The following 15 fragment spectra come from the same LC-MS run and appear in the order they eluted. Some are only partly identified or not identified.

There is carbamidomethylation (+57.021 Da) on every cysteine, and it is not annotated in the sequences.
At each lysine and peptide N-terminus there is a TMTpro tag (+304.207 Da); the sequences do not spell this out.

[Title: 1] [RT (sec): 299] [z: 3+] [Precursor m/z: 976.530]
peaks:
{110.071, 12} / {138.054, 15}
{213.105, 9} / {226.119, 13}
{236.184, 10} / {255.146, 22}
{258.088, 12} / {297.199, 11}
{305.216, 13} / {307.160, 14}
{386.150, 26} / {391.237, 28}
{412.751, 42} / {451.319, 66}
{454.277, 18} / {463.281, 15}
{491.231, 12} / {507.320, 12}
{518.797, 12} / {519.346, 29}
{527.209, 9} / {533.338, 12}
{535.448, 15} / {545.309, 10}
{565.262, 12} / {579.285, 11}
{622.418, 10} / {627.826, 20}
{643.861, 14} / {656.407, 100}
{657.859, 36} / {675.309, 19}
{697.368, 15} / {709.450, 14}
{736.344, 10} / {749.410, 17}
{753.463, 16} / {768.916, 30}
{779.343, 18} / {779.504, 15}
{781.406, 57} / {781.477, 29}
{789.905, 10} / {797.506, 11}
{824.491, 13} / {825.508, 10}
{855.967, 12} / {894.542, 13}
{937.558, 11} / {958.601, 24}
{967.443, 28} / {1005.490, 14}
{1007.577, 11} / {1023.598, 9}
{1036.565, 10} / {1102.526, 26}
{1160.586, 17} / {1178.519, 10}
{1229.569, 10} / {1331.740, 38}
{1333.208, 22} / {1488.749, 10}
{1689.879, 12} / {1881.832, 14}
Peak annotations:
110.07 imm H
305.22 whole tag
386.15 internal QPC
412.75 b5++
451.32 y1
518.80 b7++
519.35 b2
545.31 b8-H2O++
656.41 b3
657.86 b10-H2O++
749.41 y10++
753.46 b4
824.49 b5
1023.60 y6
1036.57 b7
1160.59 b19++
Best hit: TLHPAPN(+0.98)APQPCQVSSLSERK at M+1, about even, 50%; else something unlisted, about even, 50%

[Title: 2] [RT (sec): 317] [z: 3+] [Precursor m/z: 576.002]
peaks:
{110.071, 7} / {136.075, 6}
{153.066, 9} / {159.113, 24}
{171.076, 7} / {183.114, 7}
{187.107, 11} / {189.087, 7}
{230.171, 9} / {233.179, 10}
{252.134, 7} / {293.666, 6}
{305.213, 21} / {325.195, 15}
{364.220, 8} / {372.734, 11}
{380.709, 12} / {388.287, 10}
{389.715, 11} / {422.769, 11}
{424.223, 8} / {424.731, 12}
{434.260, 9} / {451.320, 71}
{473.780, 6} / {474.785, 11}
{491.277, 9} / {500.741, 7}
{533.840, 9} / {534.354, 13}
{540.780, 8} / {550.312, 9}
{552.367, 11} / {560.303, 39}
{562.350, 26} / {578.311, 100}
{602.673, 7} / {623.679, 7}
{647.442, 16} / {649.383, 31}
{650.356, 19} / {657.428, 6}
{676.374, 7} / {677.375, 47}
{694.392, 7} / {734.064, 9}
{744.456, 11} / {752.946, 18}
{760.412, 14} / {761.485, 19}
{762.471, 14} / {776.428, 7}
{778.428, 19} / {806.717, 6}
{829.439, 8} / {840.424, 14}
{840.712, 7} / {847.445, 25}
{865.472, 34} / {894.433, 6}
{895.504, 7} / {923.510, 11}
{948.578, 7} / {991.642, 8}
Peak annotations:
159.11 internal SV-CO
171.08 internal TS-H2O
187.11 internal SV
189.09 internal TS
305.21 whole tag
372.73 y4-H2O++
434.26 b1
451.32 y1
474.79 y6++
491.28 b2
534.35 y2-H2O
550.31 a3
552.37 y2
560.30 b3-H2O
578.31 b3
647.44 y3-H2O
649.38 a4
677.38 b4
744.46 y4-H2O
760.41 b5-H2O
762.47 y4
778.43 b5
847.45 b6-H2O
865.47 b6
948.58 y6
Best hit: EGSVTSVN(-17.03)LTK, more likely than not, 75%; else something unlisted, less likely, 25%

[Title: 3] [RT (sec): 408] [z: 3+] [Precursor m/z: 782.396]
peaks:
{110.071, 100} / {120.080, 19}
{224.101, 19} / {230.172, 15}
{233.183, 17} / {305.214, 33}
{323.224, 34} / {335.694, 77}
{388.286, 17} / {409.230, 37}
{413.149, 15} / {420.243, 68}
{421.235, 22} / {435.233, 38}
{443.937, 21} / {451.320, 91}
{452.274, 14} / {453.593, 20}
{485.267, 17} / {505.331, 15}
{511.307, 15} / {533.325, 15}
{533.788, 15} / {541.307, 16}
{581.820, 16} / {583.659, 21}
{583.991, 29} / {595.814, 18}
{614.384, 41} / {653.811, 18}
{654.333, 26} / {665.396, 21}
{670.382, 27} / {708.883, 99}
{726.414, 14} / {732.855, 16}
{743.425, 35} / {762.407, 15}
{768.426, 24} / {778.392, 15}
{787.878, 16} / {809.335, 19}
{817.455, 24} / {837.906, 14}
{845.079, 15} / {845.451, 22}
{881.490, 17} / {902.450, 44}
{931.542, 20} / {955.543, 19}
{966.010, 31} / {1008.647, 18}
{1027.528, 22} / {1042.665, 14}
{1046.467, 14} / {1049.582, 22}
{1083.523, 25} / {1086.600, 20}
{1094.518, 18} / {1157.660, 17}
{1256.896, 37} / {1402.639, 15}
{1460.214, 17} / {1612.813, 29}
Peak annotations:
110.07 imm H
120.08 imm F
305.21 whole tag
335.69 b3++
409.23 b4++
420.24 b1
451.32 y1
505.33 a2
511.31 internal LHFL
533.33 b2
595.81 b7++
614.38 y2
670.38 b3
732.86 b9++
743.43 y3
817.46 b4
837.91 y10++
Best hit: DLHFLMECNHEYK at M+1, almost certain, 99%
PTMs: only the fixed ones
Share of listed intensity explained: 38%
Bond coverage: 9 of 12
Protein: Sorting nexin-9 (SNX9, Q9Y5X1)
Protein's organism: Homo sapiens

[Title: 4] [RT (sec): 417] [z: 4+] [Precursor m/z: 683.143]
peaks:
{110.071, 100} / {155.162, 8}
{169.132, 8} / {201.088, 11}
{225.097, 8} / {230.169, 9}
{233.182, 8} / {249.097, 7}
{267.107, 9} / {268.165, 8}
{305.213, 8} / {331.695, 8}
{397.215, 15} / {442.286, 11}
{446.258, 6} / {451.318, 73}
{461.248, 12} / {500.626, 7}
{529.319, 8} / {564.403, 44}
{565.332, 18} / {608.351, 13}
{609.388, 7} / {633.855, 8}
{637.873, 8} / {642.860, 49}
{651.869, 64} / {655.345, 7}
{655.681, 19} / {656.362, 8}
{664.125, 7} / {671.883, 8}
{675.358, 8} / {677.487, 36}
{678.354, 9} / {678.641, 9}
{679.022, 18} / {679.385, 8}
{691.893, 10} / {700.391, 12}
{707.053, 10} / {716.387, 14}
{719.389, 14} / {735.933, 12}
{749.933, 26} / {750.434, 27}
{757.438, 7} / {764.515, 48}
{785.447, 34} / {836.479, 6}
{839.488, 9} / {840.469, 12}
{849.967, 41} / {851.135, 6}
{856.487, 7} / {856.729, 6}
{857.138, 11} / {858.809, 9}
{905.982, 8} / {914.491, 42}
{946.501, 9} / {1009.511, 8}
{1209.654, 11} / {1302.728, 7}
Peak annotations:
110.07 imm H
201.09 internal AE
225.10 internal HS
249.10 internal EH-H2O
267.11 internal EH
268.17 internal PVA
305.21 whole tag
442.29 y5-H2O++
451.32 y1
529.32 b7++
564.40 y2
608.35 b9++
642.86 b10-H2O++
651.87 b10++
655.68 b16+++
677.49 y3
678.64 p-NH3++++
700.39 b11++
749.93 b12++
750.43 b12++ isotope
757.44 y11++
764.52 y4
785.45 b13++
849.97 b14++
905.98 b15-NH3++
914.49 b15++
1302.73 b10
Best hit: RLPEGISASSPVAEEHSLIK at M+1, almost certain, 99%
PTMs: only the fixed ones
Share of listed intensity explained: 68%
Bond coverage: 12 of 19
Protein: Isoform 10 of Dystrobrevin alpha (DTNA, Q9Y4J8-10)
Protein's organism: Homo sapiens

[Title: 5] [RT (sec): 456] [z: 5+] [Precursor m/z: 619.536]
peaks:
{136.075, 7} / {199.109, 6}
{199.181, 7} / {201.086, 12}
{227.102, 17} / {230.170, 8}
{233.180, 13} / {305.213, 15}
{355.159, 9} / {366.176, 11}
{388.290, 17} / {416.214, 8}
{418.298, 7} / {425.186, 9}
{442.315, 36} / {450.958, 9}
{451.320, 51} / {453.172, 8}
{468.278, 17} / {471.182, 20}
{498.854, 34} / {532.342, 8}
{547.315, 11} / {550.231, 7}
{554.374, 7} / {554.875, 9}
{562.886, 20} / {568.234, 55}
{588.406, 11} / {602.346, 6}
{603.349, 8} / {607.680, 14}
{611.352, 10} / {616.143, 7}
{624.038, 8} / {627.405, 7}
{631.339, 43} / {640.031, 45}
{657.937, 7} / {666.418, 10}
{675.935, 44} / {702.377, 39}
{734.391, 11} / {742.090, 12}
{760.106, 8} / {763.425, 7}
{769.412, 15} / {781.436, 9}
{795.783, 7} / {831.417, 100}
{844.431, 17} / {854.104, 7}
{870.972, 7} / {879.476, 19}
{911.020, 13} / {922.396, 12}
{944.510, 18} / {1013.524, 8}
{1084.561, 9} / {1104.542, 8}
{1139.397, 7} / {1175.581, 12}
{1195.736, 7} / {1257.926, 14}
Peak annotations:
136.08 imm Y
199.11 internal PE-CO
201.09 internal AE
227.10 internal PE
305.21 whole tag
355.16 internal PEQ
366.18 internal PPGN
442.32 y2++
450.96 y6+++
451.32 y1
468.28 b1
471.18 internal PGNSD
498.85 y3++
554.37 y4-NH3++
554.88 y4-NH3++ isotope
562.89 y4++
568.23 internal PPGNSD
603.35 a2
607.68 y11+++
627.41 y5++
631.34 b2
640.03 y12+++
675.94 y6++
702.38 b3
831.42 b4
911.02 y11++
944.51 b5
1104.54 b6
1175.58 b7
Best hit: YYAELCAPPGNSDPEQLKK at M+1, almost certain, 99%
PTMs: only the fixed ones
Share of listed intensity explained: 67%
Bond coverage: 14 of 18
Protein: Phosphopentomutase (PGM2, Q96G03)
Protein's organism: Homo sapiens

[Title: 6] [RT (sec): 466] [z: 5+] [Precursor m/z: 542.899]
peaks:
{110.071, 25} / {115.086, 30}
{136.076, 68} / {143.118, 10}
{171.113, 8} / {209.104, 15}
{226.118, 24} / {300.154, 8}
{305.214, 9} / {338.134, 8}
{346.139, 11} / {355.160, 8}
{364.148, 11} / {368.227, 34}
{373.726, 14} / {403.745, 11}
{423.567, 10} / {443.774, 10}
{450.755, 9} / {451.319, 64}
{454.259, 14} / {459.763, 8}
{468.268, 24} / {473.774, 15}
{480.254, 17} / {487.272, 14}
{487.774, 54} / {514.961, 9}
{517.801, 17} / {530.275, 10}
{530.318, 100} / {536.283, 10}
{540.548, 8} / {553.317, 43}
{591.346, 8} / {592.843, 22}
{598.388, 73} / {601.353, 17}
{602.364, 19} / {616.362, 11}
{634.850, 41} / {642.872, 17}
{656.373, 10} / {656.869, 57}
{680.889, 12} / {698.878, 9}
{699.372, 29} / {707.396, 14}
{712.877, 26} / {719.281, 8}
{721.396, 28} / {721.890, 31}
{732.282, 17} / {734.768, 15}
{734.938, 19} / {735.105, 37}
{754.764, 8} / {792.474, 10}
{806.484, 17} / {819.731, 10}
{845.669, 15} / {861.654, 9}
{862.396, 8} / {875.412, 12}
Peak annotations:
110.07 imm H
136.08 imm Y
143.12 internal AV-CO
171.11 internal AV
209.10 internal AH
226.12 internal PQ
300.15 internal AVE
305.21 whole tag
346.14 internal EYA-H2O
355.16 internal PQE
364.15 internal EYA
368.23 y3++
373.73 b4++
403.75 y4++
423.57 y8+++
451.32 y1
468.27 y5++
487.77 b6++
517.80 y6++
553.32 y7++
592.84 b8++
598.39 y2
634.85 y8++
656.87 b9++
699.37 y9++
712.88 b10-NH3++
721.40 b10++
806.48 y4
Best hit: AVDRPMLPQEYAVEAHFK at M+1, almost certain, 99%
PTMs: only the fixed ones
Share of listed intensity explained: 57%
Bond coverage: 12 of 17
Protein: Arf-GAP with dual PH domain-containing protein 1 (ADAP1, O75689)
Protein's organism: Homo sapiens

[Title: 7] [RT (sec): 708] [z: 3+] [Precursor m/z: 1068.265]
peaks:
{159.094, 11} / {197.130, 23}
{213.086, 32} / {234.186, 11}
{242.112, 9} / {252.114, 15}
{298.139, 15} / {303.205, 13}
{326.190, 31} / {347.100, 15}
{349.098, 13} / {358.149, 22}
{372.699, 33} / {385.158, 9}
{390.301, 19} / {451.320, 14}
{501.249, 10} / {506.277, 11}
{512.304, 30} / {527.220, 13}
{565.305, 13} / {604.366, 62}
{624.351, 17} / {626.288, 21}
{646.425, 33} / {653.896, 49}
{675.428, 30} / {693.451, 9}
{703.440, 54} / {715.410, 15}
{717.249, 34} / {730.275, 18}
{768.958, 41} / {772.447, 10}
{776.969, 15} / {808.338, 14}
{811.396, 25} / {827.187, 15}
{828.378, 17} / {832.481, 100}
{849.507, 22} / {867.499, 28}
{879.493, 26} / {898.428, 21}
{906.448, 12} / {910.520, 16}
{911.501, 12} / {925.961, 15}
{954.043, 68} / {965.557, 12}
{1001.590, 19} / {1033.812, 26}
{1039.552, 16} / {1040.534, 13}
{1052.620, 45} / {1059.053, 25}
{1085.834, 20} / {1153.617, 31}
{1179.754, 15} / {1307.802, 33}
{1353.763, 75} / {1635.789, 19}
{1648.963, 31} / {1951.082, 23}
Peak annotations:
159.09 imm W
451.32 y1
512.30 b4++
604.37 b6++
653.90 b7++
675.43 y3-H2O
693.45 y3
703.44 b8++
1039.55 y6
Best hit: KGNDAIVVEQWTVIEGCEIK at M+2, about even, 50%; else KGNDAIVVEQ(+0.98)WTVIEGCEIK at M+1, less likely, 15%; else something unlisted, less likely, 35%

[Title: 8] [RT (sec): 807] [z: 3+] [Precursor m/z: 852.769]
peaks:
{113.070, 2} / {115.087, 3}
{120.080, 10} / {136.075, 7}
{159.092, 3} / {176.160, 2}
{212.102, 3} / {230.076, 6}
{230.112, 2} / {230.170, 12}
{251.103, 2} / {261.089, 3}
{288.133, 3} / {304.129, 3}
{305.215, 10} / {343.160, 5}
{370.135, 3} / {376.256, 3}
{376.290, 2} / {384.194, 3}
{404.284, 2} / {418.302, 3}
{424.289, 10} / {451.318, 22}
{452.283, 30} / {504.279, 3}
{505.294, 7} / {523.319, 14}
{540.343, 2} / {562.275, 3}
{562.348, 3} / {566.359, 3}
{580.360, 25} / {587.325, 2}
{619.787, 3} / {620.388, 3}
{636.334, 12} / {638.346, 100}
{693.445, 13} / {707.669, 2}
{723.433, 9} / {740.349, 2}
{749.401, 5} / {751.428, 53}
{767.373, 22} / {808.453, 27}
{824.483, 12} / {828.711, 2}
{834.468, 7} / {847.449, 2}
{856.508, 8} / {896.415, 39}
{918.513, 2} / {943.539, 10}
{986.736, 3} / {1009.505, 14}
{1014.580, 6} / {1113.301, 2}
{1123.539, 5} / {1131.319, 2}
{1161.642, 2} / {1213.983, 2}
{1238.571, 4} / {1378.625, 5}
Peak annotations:
120.08 imm F
136.08 imm Y
305.22 whole tag
343.16 internal LND
451.32 y1
505.29 b2
562.35 y2-H2O
580.36 y2
636.33 b3
693.45 y3
767.37 b4
856.51 y4
896.42 b5
943.54 y5
1009.51 b6
1014.58 y6
1123.54 b7
1161.64 y7
1238.57 b8
Best hit: AEMMELNDRFASYIEK at M+1, more likely than not, 70%; else AEMMELN(+0.98)DRFASYIEK, less likely, 20%
Protein: Glial fibrillary acidic protein (GFAP, P14136)
Protein's organism: Homo sapiens

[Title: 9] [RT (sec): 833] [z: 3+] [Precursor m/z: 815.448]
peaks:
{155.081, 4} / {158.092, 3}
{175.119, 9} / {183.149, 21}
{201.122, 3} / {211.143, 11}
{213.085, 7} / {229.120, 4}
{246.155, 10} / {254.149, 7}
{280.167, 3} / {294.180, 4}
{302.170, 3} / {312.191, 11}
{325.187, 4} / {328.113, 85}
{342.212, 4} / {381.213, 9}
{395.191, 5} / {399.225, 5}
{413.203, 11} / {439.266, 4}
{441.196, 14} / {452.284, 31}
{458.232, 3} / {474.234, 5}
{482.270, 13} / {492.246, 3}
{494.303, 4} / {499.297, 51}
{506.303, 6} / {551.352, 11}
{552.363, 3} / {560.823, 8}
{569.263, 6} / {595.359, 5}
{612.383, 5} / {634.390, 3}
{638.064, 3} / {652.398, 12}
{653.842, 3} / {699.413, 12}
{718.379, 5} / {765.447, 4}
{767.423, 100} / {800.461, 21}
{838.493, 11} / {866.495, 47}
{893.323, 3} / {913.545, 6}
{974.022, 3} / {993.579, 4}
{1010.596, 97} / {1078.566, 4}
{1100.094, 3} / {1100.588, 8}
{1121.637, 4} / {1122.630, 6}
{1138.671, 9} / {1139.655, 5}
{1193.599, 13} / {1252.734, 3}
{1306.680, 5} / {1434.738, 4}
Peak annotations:
155.08 internal PG
158.09 y1-NH3
175.12 y1
183.15 internal PI-CO
201.12 internal VT
211.14 internal PI
213.09 internal PD
229.12 internal DI
246.16 y2
254.15 internal PGV
294.18 internal PIT-H2O
302.17 internal ITS
312.19 internal PIT
325.19 internal PGVA
328.11 internal PDD
399.23 internal PITS
413.20 internal TDVP
441.20 internal PDDI
452.28 b1
482.27 y5-NH3
499.30 y5
551.35 b2
560.82 y11-H2O++
595.36 y6-NH3
612.38 y6
634.39 b3-H2O
652.40 b3
699.41 y7
767.42 b4
800.46 y8
838.49 a5
866.50 b5
913.55 y9
993.58 y10-NH3
1010.60 y10
1078.57 b7
1121.64 y11-NH3
1193.60 b8
1306.68 b9
1434.74 b10
Best hit: FVTDVPDDIQPITSLPGVAR, almost certain, 99%
PTMs: only the fixed ones
Share of listed intensity explained: 86%
Bond coverage: 16 of 19
Protein: Delta-aminolevulinic acid dehydratase (ALAD, P13716)
Protein's organism: Homo sapiens

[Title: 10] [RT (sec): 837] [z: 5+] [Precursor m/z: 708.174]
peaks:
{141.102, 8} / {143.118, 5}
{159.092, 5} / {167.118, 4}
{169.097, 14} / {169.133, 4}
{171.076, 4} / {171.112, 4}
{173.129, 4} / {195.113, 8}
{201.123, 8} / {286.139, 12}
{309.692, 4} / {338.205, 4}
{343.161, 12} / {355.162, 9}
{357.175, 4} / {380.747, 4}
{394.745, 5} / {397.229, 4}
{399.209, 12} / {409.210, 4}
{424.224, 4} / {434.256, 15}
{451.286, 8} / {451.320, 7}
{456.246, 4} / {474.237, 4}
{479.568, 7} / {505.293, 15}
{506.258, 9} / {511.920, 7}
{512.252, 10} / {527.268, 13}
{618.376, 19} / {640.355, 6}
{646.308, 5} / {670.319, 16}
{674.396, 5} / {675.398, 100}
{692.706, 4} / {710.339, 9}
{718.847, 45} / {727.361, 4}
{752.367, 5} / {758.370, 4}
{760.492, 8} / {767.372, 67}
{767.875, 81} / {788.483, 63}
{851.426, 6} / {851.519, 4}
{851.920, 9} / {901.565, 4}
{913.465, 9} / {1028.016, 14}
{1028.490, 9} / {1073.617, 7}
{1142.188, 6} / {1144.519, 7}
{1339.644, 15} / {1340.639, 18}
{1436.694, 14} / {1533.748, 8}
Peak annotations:
141.10 internal PA-CO
143.12 internal LG-CO
159.09 imm W
167.12 internal PP-CO
169.10 internal PA
171.11 internal LG
173.13 internal IS-CO
195.11 internal PP
201.12 internal IS
286.14 internal IGD
357.18 internal STPA
399.21 y3
409.21 internal PPVD
434.26 b1
479.57 y12+++
505.29 b2
506.26 internal PPPVD
511.92 y13+++
512.25 y13+++ isotope
527.27 y4
618.38 b3
640.36 y5
670.32 y11++
675.40 b4
710.34 y12-NH3++
718.85 y12++
758.37 y13-H2O++
760.49 a5
767.37 y13++
767.88 y13++ isotope
788.48 b5
851.43 y15++
851.92 y15++ isotope
901.57 b6
913.47 y7
1028.49 y8
1073.62 b8
1339.64 y11
1340.64 y11 isotope
1436.69 y12
1533.75 y13
Best hit: EALGIIGDISTATVSTPAPPPVDDSWIQHSR at M+2, almost certain, 99%
PTMs: only the fixed ones
Share of listed intensity explained: 84%
Bond coverage: 16 of 30
Protein: Dynamin-3 (DNM3, Q9UQ16)
Protein's organism: Homo sapiens

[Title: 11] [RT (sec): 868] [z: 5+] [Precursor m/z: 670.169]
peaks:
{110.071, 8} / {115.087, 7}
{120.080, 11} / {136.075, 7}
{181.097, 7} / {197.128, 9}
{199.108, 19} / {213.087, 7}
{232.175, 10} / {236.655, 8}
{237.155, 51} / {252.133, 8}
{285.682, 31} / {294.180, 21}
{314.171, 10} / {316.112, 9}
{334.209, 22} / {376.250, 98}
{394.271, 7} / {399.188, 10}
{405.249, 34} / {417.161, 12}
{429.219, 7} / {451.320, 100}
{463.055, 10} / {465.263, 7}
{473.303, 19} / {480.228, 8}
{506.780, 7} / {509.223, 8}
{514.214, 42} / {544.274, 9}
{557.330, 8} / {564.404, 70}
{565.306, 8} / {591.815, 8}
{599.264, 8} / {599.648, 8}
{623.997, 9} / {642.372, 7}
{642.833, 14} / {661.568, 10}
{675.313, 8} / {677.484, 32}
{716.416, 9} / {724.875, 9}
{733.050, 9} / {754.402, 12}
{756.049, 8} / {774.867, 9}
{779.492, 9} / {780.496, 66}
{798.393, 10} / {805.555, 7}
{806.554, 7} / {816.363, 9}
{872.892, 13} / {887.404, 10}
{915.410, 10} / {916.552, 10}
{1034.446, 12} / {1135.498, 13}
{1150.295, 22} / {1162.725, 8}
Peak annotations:
136.08 imm Y
294.18 internal PPV
316.11 internal AED
376.25 b1
399.19 internal PTAE
405.25 internal PPPL
417.16 internal TAED
451.32 y1
473.30 b2
514.21 internal PTAED
544.27 internal PPVYS
564.40 y2
675.31 internal PPVYSM
677.48 y3
716.42 y10++
780.50 b5
805.56 y4
806.55 y4 isotope
Best hit: APPPLPPVYSMETETPTAEDIQLLK at M+1, highly likely, 90%
PTMs: only the fixed ones
Share of listed intensity explained: 52%
Bond coverage: 8 of 24
Protein: Serine/threonine-protein phosphatase 2A 56 kDa regulatory subunit delta isoform (PPP2R5D, Q14738)
Protein's organism: Homo sapiens

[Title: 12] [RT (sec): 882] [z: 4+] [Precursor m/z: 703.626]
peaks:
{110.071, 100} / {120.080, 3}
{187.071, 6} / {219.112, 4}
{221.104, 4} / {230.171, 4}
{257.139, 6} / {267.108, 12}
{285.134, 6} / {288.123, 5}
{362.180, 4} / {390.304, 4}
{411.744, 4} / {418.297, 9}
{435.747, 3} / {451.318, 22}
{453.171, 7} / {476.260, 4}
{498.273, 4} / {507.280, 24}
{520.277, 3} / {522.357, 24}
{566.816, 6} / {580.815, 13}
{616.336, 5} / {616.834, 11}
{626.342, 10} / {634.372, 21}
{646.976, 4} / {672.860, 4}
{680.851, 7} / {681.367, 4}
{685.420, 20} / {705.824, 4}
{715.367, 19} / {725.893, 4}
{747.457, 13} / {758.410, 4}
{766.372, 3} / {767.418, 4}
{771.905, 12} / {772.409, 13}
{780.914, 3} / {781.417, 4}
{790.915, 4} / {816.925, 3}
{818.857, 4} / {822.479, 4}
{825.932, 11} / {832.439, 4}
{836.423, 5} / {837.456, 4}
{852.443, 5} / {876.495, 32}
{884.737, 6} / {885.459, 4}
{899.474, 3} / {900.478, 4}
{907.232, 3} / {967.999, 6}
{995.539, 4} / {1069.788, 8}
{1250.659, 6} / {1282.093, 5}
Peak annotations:
110.07 imm H
120.08 imm F
187.07 internal AD
219.11 internal FA
257.14 internal HF-CO
267.11 internal EH
285.13 internal HF
390.30 a1
411.74 y4++
418.30 b1
451.32 y1
453.17 internal ADEH
476.26 y5++
498.27 b6-H2O++
507.28 b6++
522.36 y2
580.82 b7++
616.34 b8++
616.83 y8-H2O++
634.37 b3
680.85 b9++
685.42 y3
715.37 b10-H2O++
725.89 y10++
747.46 b4
771.91 b11-H2O++
772.41 b11-H2O++ isotope
780.91 b11++
781.42 y11-H2O++
816.93 y12-H2O++
822.48 y4
825.93 y12++
837.46 b12++
876.50 b5
899.47 y13++
968.00 y14++
995.54 b6-H2O
1250.66 y8
Best hit: ITDLEHFAESLIADEHYAK at M+1, almost certain, 99%
PTMs: only the fixed ones
Share of listed intensity explained: 79%
Bond coverage: 15 of 18
Protein: Spectrin alpha chain, erythrocytic 1 (SPTA1, P02549)
Protein's organism: Homo sapiens

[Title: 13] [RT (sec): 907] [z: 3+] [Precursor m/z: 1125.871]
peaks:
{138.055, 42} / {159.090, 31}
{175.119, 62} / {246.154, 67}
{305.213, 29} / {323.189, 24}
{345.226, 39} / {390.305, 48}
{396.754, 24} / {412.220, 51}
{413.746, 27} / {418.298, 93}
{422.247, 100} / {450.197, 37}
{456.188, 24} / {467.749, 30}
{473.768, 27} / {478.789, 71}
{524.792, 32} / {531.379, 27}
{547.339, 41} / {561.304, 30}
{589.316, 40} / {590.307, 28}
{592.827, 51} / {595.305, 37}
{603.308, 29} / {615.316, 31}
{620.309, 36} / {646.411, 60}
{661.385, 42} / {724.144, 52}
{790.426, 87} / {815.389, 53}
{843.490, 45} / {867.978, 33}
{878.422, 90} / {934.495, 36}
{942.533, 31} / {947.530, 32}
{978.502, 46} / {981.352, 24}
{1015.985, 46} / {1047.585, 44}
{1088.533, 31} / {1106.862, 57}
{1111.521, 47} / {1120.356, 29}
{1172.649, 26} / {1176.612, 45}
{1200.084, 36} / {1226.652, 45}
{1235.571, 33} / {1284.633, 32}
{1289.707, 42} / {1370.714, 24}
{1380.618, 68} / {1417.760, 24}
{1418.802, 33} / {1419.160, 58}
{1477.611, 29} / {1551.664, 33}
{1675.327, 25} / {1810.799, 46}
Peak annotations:
159.09 imm W
175.12 y1
246.15 y2
305.21 whole tag
345.23 y3
390.31 a1
418.30 b1
531.38 b2
646.41 b3
878.42 y7
934.50 b5
1047.59 b6
1088.53 y9-NH3
1176.61 b7
1289.71 b8
1380.62 y11
1417.76 b9
1477.61 y12-NH3
1551.66 y13
Best hit: ILDQCLELQMFQGNCDQVESWMVAR at M+1, almost certain, 99%
PTMs: only the fixed ones
Share of listed intensity explained: 33%
Bond coverage: 14 of 24
Protein: Spectrin alpha chain, erythrocytic 1 (SPTA1, P02549)
Protein's organism: Homo sapiens

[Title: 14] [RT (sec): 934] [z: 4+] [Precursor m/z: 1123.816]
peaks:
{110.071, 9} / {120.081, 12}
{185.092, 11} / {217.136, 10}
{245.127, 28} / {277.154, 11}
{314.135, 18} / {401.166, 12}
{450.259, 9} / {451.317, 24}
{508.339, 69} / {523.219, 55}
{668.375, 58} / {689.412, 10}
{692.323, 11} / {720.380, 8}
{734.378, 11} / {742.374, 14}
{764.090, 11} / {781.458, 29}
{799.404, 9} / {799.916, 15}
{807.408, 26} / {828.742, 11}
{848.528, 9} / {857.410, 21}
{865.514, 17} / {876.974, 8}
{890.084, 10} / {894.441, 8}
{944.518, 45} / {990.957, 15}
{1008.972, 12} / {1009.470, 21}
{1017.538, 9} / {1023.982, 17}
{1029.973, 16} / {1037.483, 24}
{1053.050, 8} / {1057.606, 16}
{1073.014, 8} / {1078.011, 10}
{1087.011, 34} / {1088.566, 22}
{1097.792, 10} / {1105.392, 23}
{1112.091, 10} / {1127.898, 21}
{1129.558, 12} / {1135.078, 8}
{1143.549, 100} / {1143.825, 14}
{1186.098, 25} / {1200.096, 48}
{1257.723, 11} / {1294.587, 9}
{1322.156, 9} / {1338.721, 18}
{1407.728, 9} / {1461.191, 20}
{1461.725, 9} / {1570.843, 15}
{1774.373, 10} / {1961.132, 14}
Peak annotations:
110.07 imm H
120.08 imm F
245.13 internal PF
277.15 internal IY
314.14 internal PDT
401.17 internal PDTS
451.32 y1
508.34 y2
523.22 internal PFYD
668.38 y3
734.38 b10++
781.46 y4
799.92 b11++
807.41 b4
857.41 b12++
944.52 y5
1008.97 b15++
1009.47 b15++ isotope
1017.54 b6
1037.48 b16++
1057.61 y6
1078.01 b17-H2O++
1087.01 b17++
1088.57 b7
1143.55 b18++
1200.10 b19++
1257.72 y8
1322.16 b21++
1338.72 b9
1461.19 b23++
1570.84 y11
1774.37 b29++
Best hit: NMQEPIALHEMDTSN(+0.98)GVLLPFYDPDTSIIYLCGK at M+1, highly likely, 90%
PTMs: deamidation on N15
Share of listed intensity explained: 68%
Bond coverage: 21 of 33
Protein: Coronin-1C (CORO1C, Q9ULV4)
Protein's organism: Homo sapiens

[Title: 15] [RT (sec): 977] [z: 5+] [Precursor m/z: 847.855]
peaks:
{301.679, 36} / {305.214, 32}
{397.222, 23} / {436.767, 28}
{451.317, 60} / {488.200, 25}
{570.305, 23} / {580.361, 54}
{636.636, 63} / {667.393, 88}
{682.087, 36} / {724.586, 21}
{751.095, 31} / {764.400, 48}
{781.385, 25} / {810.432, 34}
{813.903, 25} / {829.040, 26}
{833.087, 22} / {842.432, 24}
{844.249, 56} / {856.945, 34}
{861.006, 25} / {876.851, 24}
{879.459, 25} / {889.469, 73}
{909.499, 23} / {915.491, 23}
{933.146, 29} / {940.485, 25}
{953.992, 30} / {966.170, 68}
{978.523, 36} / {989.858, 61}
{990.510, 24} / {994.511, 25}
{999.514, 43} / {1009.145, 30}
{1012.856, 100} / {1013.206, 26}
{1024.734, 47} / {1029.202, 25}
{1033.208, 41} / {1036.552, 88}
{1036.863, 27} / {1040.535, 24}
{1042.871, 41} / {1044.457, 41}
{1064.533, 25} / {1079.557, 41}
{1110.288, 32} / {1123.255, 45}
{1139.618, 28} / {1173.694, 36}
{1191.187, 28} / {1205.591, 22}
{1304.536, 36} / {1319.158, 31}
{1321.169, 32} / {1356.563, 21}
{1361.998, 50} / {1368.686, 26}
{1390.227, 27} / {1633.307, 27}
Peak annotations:
305.21 whole tag
451.32 y1
580.36 y2
667.39 y3
810.43 b5
844.25 p-NH3^5
889.47 b18+++
909.50 b6
915.49 b14-NH3++
933.15 b19+++
966.17 b20+++
978.52 y6-H2O
989.86 b21+++
1040.54 b7
1123.26 b25+++
1139.62 b8
1390.23 b19-H2O++
Best hit: VFDSGVMVIELQSHKEEEMVASALETVSEK at M+1, highly likely, 90%
PTMs: only the fixed ones
Share of listed intensity explained: 32%
Bond coverage: 12 of 29
Protein: Vacuolar protein-sorting-associated protein 36 (VPS36, Q86VN1)
Protein's organism: Homo sapiens

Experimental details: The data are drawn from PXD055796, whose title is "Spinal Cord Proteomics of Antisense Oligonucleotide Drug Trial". Sample: Homo sapiens. The sample: run type: fraction series; material: spinal cord tissue; extract: high-pH reversed-phase peptide fraction; fraction: 87. Proteins were cut into peptides with trypsin. For these measurements the instrument was Orbitrap Astral and fragmentation was done by HCD.